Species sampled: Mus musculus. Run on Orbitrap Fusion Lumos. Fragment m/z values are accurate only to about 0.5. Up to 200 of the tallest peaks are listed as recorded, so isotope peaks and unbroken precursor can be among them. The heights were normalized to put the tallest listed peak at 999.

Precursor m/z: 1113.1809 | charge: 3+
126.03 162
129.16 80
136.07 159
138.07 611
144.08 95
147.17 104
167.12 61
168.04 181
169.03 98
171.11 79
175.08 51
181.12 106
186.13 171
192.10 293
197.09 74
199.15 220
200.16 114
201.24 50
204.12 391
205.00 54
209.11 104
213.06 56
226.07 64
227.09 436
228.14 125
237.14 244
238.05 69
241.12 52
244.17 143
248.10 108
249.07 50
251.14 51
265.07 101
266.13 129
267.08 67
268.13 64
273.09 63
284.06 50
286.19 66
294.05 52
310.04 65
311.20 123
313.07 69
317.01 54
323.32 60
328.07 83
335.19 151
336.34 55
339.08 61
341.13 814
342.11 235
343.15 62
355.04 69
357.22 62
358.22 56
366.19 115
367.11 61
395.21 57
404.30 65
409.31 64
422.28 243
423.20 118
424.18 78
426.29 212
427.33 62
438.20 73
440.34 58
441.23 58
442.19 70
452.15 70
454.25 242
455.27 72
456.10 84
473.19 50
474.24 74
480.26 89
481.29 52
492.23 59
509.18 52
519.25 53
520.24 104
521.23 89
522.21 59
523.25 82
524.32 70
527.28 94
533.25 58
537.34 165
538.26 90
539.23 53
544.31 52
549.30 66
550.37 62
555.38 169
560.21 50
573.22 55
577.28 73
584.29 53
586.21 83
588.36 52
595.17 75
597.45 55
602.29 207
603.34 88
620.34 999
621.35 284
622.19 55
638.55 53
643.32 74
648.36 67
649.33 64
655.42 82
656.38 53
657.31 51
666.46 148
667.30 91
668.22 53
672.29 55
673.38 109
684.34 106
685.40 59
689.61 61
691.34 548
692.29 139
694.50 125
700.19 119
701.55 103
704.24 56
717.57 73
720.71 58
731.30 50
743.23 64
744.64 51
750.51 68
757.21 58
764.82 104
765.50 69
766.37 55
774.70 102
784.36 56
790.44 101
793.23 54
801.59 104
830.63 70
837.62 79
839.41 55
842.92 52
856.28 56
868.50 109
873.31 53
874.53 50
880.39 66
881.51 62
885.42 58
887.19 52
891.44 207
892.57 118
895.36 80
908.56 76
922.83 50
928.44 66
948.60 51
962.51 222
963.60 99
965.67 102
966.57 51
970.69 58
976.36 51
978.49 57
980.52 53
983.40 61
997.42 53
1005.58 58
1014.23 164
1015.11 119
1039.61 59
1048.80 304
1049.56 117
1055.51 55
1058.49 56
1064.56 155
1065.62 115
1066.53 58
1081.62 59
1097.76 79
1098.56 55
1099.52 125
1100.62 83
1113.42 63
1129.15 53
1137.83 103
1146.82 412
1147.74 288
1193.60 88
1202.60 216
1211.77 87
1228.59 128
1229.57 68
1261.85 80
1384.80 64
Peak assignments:
147.17 y1 +K
248.10 y2 +T
335.19 y3 +S
422.28 y4 +S
523.25 y5 +T
620.34 y6 +P
691.34 y7 +A
790.44 y8 +V
891.44 y9 +T
962.51 y10 +A
1099.52 y11 +H
1228.59 y12 +E
1384.80 y14 +GV
774.70 y15^2 +Y
842.92 y16^2 +H
965.67 y19^2 +SAS
1014.23 y20^2 +P
265.07 b2 +YT
602.29 y6-H2O
673.38 y7-H2O
1048.80 y21-H3PO4^2
928.44 b17-H3PO4^2
237.14 a2
1146.82 y22^2 or y23-H3PO4^2
136.07 immonium Y
621.35 y6 M+1
692.29 y7 M+1
892.57 y9 M+1
963.60 y10 M+1
1100.62 y11 M+1
1229.57 y12 M+1
Candidate: YTPENLTEPVS(ph)PSASHYGVEHATVAPTSSTK (0.85) or YTPENLT(ph)EPVSPSASHYGVEHATVAPTSSTK (0.05)
Calculated monoisotopic mass: 3336.5187 Da; Mass error: +0.6 ppm; Explained intensity: 27%; Bond coverage: 18 of 30; Species: Mus musculus; Precursor neutral mass: 3336.521 Da; Residues whose order the peaks leave open: Y1-T2, P3-S11, S13-S15, G18-V19